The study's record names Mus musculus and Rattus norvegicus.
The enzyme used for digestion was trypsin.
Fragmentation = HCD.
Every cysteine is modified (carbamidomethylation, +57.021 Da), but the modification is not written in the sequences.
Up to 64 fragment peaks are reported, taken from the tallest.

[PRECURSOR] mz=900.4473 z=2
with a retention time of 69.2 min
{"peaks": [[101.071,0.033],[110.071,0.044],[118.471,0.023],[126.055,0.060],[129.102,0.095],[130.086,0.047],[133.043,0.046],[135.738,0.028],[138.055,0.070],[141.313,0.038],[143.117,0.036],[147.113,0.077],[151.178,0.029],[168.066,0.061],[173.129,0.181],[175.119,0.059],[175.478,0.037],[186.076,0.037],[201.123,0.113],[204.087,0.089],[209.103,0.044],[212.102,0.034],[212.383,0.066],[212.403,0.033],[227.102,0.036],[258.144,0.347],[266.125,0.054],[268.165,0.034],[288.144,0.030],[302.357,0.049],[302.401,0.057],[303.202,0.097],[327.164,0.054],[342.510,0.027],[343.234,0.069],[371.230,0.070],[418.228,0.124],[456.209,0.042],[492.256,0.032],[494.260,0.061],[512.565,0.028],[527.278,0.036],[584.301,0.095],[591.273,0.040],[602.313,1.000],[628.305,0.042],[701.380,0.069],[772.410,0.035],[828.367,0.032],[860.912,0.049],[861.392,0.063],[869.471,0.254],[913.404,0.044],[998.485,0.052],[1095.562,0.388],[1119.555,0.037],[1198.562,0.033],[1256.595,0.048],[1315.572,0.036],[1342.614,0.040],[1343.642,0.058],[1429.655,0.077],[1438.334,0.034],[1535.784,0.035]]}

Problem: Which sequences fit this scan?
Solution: TVGLSSCPEPAVPSN[Deamidated]GVK [98%]

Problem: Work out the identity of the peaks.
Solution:
- 129.102: y1-H2O
- 130.086: y1-NH3
- 133.043: imm(C(cam))
- 147.113: y1
- 173.129: a2
- 201.123: b2
- 227.102: internal-PE
- 258.144: b3
- 268.165: internal-PAV
- 303.202: y3
- 343.234: a4
- 371.230: b4
- 418.228: y4
- 456.209: internal-PSN[Deamidated]GV
- 494.260: internal-PEPAV
- 527.278: b6-H2O
- 584.301: y6-H2O
- 602.313: y6
- 628.305: y12++
- 701.380: y7
- 772.410: y8
- 869.471: y9
- 913.404: b9-H2O
- 1095.562: y11
- 1198.562: b12
- 1342.614: y13
- 1429.655: y14

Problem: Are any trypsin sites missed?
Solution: No.